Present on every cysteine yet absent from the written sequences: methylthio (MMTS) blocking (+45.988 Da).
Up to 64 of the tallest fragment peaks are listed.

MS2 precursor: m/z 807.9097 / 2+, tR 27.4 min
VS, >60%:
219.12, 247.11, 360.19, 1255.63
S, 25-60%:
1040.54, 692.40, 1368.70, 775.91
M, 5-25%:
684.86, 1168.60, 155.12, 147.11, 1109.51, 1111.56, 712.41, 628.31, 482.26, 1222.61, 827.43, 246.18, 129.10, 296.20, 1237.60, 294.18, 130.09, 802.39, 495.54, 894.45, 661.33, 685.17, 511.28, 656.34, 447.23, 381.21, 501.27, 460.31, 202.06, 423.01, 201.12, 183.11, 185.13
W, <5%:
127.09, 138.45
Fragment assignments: y1+ = 147.11, y2+ = 246.18, y4+ = 460.31, y6+ = 712.41, y7+ = 827.43, y10+ = 1040.54, y11+ = 1111.56, y12+ = 1168.60, y13+ = 1255.63, y13++ = 628.31, y14+ = 1368.70, y14++ = 684.86, b2+ = 247.11, b3+ = 360.19, b4+ = 447.23, y1-H2O+ = 129.10, y1-NH3+ = 130.09, y13-H2O+ = 1237.60, b2-CH4SO+ = 183.11, b3-CH4SO+ = 296.20, a2+ = 219.12, prec-CH4SO++ = 775.91, int LS = 201.12
Putative IDs:
1. M[+15.9949]VLSGAGGVDHDTLVK, very high, 99%
Formula: C68H115N19O24S
Calculated mass: 1613.8083 Da
Precursor mass error: -2.1 ppm
Intensity explained: 75%
Measured neutral mass: 1613.805 Da
Residues the ladder does not order: M1-V2, G7-V9, H11-D12, T13-L14

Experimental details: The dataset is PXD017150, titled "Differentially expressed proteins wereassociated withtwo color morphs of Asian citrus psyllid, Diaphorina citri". organism=Diaphorina citri. Enzyme used for proteolysis: trypsin. Measurements were performed with Q Exactive as the instrument.